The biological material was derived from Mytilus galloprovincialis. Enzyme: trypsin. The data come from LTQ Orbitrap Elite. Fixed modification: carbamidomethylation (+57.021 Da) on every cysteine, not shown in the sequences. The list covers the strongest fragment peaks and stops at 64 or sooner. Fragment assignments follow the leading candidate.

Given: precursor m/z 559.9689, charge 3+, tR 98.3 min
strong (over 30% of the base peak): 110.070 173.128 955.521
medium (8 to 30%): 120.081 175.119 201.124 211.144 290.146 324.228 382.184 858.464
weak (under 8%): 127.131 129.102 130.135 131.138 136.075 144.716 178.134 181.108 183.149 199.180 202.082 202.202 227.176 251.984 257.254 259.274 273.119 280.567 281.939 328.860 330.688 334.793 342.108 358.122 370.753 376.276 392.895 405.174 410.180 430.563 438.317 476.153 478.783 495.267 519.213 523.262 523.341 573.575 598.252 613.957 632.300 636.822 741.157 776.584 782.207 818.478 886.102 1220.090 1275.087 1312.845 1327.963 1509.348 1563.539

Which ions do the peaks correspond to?
175.119,y1 +R
290.146,y2 +D
405.174,y3 +D
519.213,y4 +N
632.300,y5 +L
858.464,y7 +IL
955.521,y8 +P
201.124,b2 +SL
273.119,y2-NH3
173.128,a2
183.149,int PI-CO
199.180,int LL-CO
202.082,int SGG
211.144,int PI
227.176,int LL
324.228,int PIL
110.070,H immonium

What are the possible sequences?
SLLSGGAHPILLNDDR (99%)

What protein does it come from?
PFL domain-containing protein (MGAL_10B084225, A0A8B6H7L8), residues 351 to 366.